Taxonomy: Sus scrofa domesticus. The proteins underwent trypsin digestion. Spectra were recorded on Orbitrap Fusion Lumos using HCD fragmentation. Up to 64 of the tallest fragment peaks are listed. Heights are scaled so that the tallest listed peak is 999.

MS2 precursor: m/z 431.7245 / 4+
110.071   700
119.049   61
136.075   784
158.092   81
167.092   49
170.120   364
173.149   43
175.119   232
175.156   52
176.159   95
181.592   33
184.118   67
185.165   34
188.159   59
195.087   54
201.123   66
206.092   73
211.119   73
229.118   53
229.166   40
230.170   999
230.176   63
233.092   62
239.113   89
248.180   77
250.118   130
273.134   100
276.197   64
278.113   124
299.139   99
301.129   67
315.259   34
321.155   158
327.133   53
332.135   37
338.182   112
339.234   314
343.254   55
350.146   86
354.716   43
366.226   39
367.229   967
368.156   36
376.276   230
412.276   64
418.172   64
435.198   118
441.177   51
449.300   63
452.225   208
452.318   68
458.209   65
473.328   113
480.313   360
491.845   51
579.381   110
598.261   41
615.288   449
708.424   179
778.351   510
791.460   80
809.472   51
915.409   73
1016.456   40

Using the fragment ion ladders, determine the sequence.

Charge 4+ and m/z 431.7245 put the neutral mass of the precursor at 1722.869 Da.

Reading the y ions from the C-terminus, with water plus a proton (19.018) as the start:
y1 175.119: +156.101 = R
y2 338.182: +163.063 = Y
y3 452.225: +114.043 = N
y4 615.288: +163.063 = Y
y5 778.351: +163.063 = Y
y6 915.409: +137.058 = H
y7 1016.456: +101.047 = T
Mass difference, last y ion to MH+: 707.42 = a gap, left open

With a proton (1.007) as the starting point, the b ladder from the N-terminus reads:
b1 367.229: +366.222 = H with the terminal +229.16
b2 480.313: +113.084 = L/I
b3 579.381: +99.068 = V
b4 708.424: +129.043 = E
b5 809.472: +101.048 = T

(tmt)-HIVETHYYNYR, calculated mass 1722.868 Da, is the peptide that was matched. The masses do not tell L from I, so that choice is not read from the ladders.

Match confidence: 0.99
Assigned peaks: 175.119 is y1 | 338.182 is y2 | 452.225 is y3 | 615.288 is y4 | 778.351 is y5 | 915.409 is y6 | 458.209 is y6++ | 1016.456 is y7 | 367.229 is b1 | 184.118 is b1++ | 480.313 is b2 | 579.381 is b3 | 708.424 is b4 | 354.716 is b4++ | 809.472 is b5 | 158.092 is y1-NH3 | 321.155 is y2-NH3 | 435.198 is y3-NH3 | 598.261 is y4-NH3 | 791.460 is b5-H2O | 339.234 is a1 | 452.318 is a2 | 201.123 is int VE-CO | 211.119 is int TH-CO | 229.118 is int VE | 239.113 is int TH | 250.118 is int YN-CO | 273.134 is int HY-CO | 278.113 is int YN | 299.139 is int YY-CO | 301.129 is int HY | 327.133 is int YY | 350.146 is int ETH-H2O | 368.156 is int ETH | 441.177 is int YYN | 110.071 is H immonium | 136.075 is Y immonium | 230.170 is whole tag